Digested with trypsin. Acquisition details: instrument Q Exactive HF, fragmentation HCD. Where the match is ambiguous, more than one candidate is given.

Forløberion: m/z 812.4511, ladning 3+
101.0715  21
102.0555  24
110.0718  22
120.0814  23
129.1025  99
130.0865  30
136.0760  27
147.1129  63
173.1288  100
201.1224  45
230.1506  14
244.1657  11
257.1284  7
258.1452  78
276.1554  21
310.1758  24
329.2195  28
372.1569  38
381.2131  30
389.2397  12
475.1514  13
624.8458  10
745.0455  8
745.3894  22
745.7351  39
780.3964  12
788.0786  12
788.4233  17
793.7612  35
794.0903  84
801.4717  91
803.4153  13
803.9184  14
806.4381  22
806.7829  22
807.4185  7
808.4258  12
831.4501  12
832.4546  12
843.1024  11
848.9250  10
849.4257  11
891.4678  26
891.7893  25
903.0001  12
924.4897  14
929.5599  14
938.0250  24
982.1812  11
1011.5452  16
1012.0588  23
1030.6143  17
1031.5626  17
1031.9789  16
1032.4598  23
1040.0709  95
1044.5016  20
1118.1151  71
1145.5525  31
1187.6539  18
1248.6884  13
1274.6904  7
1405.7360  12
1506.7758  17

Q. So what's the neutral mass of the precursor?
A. With 1.00728 as the proton mass, (m/z − 1.00728) × 3 = 2434.331 Da.

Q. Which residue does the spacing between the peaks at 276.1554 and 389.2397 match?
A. A difference of 113.0843 is observed; it matches leucine or isoleucine (L/I), residue mass 113.0841.

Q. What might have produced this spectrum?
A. SLGVGFATRQVASMTKPTTIIEK
Match probability: 99%

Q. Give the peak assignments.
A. 173.13 a2+, 129.10 y1-H2O+, 1040.07 y19++, 801.47 y7+, 258.15 b3+, 1118.12 y21++, 147.11 y1+, 201.12 b2+, 130.09 y1-NH3+, 102.06 immonium E, 938.03 y17++, 120.08 immonium F, 806.44 precursor-H2O+++, 276.16 y2+, 101.07 immonium Q, 1187.65 b12+, 1030.61 y9+, 1031.56 y19-NH3++, 1506.78 b15+, 230.15 a3+, 929.56 y8+, 1248.69 y11+, 1405.74 b14+, 389.24 y3+, 624.85 y11++, 1274.69 b13+

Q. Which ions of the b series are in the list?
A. b2, b3, b12, b13, b14 and b15.